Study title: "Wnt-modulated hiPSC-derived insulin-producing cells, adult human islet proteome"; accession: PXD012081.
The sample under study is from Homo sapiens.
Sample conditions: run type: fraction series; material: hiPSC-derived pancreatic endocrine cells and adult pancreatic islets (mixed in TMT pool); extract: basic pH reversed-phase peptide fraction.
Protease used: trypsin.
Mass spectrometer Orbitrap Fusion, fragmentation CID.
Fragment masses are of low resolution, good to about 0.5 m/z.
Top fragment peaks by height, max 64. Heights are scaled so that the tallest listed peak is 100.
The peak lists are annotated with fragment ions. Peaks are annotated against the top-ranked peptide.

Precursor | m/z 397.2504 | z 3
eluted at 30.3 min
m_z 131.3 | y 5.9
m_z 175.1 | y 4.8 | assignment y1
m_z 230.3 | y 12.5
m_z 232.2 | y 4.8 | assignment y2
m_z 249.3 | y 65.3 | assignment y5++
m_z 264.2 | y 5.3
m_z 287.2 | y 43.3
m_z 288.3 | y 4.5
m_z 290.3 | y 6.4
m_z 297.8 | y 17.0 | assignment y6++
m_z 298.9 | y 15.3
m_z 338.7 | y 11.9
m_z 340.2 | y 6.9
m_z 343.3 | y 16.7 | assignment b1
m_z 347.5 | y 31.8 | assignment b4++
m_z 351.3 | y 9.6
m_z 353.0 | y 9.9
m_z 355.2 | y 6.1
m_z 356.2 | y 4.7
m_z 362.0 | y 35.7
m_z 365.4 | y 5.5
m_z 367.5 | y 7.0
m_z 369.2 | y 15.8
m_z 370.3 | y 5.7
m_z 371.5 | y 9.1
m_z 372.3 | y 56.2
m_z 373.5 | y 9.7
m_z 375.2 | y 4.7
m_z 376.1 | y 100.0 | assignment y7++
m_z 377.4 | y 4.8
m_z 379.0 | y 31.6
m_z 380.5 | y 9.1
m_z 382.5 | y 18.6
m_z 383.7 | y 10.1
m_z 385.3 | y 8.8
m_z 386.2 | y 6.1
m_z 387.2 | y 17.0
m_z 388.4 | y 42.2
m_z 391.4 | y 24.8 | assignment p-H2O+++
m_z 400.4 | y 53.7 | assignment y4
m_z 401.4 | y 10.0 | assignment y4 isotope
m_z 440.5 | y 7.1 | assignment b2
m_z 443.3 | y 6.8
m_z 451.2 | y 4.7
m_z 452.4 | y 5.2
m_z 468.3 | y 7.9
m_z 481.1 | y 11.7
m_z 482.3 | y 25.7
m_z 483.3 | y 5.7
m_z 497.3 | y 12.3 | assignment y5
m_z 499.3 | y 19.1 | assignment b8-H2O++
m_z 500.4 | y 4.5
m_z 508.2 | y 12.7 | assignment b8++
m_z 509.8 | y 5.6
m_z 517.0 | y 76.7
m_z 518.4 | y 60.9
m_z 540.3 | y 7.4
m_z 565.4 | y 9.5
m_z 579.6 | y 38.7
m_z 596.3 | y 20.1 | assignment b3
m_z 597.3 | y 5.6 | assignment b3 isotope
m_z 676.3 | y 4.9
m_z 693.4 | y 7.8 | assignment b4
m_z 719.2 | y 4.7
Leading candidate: [TMT6plex]-LPRPPAPGR
Conf.: good, 95%
Theoretical neutral mass: 1188.7294 Da | Matched intensity: 36% | Backbone bonds with an ion: 7 of 8 | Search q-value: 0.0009 | From protein: Uncharacterized protein KIAA1614 (KIAA1614, Q5VZ46) | Species: Homo sapiens | Neutral mass: 1188.729 Da | Order taken from the database: A6-P7